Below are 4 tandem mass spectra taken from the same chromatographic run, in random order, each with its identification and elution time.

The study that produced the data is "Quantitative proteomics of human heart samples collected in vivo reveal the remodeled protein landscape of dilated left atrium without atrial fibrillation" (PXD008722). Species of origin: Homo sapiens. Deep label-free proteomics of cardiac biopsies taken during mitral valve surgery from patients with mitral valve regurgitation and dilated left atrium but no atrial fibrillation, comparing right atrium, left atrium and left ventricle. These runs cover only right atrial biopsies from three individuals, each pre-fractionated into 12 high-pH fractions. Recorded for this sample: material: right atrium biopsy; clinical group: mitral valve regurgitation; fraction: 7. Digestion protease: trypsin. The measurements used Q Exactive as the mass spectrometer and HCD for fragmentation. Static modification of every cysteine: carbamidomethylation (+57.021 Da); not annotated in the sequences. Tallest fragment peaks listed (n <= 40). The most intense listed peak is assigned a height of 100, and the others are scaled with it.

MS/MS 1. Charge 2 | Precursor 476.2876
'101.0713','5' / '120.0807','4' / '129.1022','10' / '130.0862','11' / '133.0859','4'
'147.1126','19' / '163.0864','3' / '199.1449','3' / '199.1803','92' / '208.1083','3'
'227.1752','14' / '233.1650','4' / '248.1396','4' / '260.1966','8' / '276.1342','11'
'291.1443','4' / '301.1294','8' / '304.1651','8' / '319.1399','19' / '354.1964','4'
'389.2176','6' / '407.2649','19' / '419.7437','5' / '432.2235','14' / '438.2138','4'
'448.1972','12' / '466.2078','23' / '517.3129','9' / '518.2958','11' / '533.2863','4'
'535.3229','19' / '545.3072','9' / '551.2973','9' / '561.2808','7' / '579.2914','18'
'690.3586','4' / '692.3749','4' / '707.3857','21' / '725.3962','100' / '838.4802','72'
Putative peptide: IIW[+3.9949]QFIK - 0.90
Peaks accounted for: 101.0713 -> imm. Q, 120.0807 -> imm. F, 129.1022 -> y1-H2O, 130.0862 -> y1-NH3, 147.1126 -> y1, 199.1803 -> a2, 227.1752 -> b2, 248.1396 -> int(QF-CO), 260.1966 -> y2, 276.1342 -> int(QF), 291.1443 -> int(W[+3.9949]Q-CO), 304.1651 -> int(IW[+3.9949]), 319.1399 -> int(W[+3.9949]Q), 389.2176 -> int(QFI), 407.2649 -> y3, 419.7437 -> y6++, 432.2235 -> int(IW[+3.9949]Q), 466.2078 -> int(W[+3.9949]QF), 517.3129 -> y4-H2O, 518.2958 -> y4-NH3, 535.3229 -> y4, 545.3072 -> b4, 579.2914 -> int(IW[+3.9949]QF), 692.3749 -> b5, 725.3962 -> y5, 838.4802 -> y6
Elution time: 43.1 minutes

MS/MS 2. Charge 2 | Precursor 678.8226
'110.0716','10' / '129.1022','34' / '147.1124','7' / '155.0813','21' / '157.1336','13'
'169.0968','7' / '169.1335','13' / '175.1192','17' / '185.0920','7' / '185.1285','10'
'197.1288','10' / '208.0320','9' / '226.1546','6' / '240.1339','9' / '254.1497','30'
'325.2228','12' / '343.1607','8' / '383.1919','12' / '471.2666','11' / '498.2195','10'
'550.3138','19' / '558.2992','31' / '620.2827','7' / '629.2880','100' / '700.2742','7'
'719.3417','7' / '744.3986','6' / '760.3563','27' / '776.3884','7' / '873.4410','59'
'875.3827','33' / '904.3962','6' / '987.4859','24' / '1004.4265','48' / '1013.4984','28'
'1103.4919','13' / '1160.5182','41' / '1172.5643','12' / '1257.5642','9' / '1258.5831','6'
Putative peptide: VPGVEN[+0.9840]SDSPAQR - 0.99
Peaks accounted for: 155.0813 -> int(PG), 169.0968 -> int(PA), 169.1335 -> a2, 175.1192 -> y1, 185.0920 -> int(SP), 197.1288 -> b2, 226.1546 -> a3, 254.1497 -> b3, 383.1919 -> int(PGVE), 471.2666 -> y4, 498.2195 -> int(PGVEN[+0.9840]), 558.2992 -> y5, 620.2827 -> y12-H2O++, 629.2880 -> y12++, 760.3563 -> y7, 875.3827 -> y8, 1004.4265 -> y9, 1103.4919 -> y10, 1160.5182 -> y11, 1257.5642 -> y12
Elution time: 18.0 minutes

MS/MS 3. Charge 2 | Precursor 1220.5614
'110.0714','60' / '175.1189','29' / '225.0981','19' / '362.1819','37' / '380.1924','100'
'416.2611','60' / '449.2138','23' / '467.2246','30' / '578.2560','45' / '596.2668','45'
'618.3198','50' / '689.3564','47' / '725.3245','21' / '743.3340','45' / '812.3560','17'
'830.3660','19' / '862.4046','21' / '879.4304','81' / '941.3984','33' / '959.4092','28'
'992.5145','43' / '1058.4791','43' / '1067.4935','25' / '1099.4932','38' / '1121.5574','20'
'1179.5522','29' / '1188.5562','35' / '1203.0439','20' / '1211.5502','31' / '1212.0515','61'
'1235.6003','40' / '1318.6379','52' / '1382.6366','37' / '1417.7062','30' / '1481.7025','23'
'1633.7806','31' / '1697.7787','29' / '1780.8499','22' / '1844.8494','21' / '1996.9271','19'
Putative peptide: ELHSEFSEVM[+15.9949]NEIW[+3.9949]ASDQIR - 0.90
Peaks accounted for: 110.0714 -> imm. H, 175.1189 -> y1, 225.0981 -> int(HS), 362.1819 -> b3-H2O, 380.1924 -> b3, 416.2611 -> y3, 449.2138 -> b4-H2O, 467.2246 -> b4, 578.2560 -> b5-H2O, 596.2668 -> b5, 618.3198 -> y5, 689.3564 -> y6, 725.3245 -> b6-H2O, 743.3340 -> b6, 812.3560 -> b7-H2O, 830.3660 -> b7, 862.4046 -> y7-NH3, 879.4304 -> y7, 941.3984 -> b8-H2O, 959.4092 -> b8, 992.5145 -> y8, 1058.4791 -> b9, 1067.4935 -> y18-CH4SO++, 1099.4932 -> y18++, 1121.5574 -> y9, 1188.5562 -> precursor-CH4SO++, 1211.5502 -> precursor-H2O++, 1212.0515 -> precursor-NH3++, 1235.6003 -> y10, 1318.6379 -> y11-CH4SO, 1382.6366 -> y11, 1417.7062 -> y12-CH4SO, 1481.7025 -> y12, 1633.7806 -> y14-CH4SO, 1697.7787 -> y14, 1780.8499 -> y15-CH4SO, 1844.8494 -> y15, 1996.9271 -> y17-CH4SO
Elution time: 52.3 minutes

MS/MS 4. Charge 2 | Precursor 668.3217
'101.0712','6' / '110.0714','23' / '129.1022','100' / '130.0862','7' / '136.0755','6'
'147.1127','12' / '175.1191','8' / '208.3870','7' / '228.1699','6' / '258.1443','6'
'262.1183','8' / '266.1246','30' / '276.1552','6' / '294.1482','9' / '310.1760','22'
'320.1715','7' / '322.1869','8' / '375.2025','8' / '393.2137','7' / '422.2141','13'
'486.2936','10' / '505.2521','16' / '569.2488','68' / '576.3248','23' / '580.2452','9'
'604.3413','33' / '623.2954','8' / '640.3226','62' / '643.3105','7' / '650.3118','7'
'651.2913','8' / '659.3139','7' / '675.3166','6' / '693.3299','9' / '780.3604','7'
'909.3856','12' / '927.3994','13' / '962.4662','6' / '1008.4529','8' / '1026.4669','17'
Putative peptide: EAQNHISM[+15.9949]VKY - 0.99
Peaks accounted for: 101.0712 -> imm. Q, 110.0714 -> imm. H, 136.0755 -> imm. Y, 310.1760 -> y2, 375.2025 -> int(M[+15.9949]VK), 580.2452 -> b5, 643.3105 -> y5, 659.3139 -> precursor-H2O++, 675.3166 -> b6-H2O, 693.3299 -> b6, 780.3604 -> b7, 909.3856 -> b8-H2O, 927.3994 -> b8, 962.4662 -> b9-CH4SO, 1008.4529 -> b9-H2O, 1026.4669 -> b9
Elution time: 16.1 minutes